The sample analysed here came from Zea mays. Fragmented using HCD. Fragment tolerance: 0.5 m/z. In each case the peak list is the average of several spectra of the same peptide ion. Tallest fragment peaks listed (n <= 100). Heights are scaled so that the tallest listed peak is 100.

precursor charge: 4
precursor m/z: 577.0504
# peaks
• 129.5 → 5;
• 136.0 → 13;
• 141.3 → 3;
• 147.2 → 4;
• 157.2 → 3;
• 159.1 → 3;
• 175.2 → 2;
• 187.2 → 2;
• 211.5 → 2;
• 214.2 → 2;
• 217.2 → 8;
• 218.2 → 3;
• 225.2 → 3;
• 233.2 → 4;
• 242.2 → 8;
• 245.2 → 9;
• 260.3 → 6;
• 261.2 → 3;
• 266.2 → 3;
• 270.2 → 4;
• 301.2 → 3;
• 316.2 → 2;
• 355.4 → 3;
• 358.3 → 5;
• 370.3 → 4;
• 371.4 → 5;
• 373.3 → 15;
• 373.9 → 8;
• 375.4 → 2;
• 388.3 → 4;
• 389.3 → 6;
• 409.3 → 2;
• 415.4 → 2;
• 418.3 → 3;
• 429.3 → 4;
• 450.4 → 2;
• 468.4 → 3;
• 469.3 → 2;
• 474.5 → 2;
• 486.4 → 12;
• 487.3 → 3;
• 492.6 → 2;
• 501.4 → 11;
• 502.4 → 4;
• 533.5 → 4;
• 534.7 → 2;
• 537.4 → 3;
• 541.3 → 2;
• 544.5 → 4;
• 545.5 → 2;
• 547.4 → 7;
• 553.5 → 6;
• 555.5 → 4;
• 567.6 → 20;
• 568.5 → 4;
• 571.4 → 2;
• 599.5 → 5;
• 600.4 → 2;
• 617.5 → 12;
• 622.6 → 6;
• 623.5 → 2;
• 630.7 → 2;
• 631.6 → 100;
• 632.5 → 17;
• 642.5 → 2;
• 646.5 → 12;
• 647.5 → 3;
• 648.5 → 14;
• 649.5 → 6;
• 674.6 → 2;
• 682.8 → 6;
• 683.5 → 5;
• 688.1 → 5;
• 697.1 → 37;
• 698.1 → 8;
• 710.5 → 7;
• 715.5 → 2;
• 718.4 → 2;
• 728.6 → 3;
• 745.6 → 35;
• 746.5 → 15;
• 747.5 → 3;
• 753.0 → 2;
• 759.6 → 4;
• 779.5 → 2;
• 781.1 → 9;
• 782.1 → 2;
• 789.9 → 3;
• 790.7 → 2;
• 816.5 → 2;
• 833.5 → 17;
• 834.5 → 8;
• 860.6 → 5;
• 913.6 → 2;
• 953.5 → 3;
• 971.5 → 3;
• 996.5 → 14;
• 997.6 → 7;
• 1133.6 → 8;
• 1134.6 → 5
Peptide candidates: {"RLPTSYDYHQMPAPFIQIK": "99%"}
Explained intensity: 56%
Backbone bonds with an ion: 16 of 18
Fragment matches: 147.2 [y1], 242.2 [y2-H2O or a2], 260.3 [y2], 270.2 [b2], 370.3 [y3-H2O], 373.3 [y6^2], 388.3 [y3], 450.4 [b4-H2O], 468.4 [b4], 501.4 [y4], 502.4 [y4 isotope], 537.4 [b5-H2O], 555.5 [b5], 567.6 [b9^2], 631.6 [b10^2], 648.5 [y5], 649.5 [y5 isotope], 697.1 [b11^2], 718.4 [b6], 745.6 [y6], 746.5 [y6 isotope], 781.1 [b13^2], 816.5 [y7], 833.5 [b7], 834.5 [b7 isotope], 913.6 [y8], 996.5 [b8], 997.6 [b8 isotope], 1133.6 [b9], 1134.6 [b9 isotope]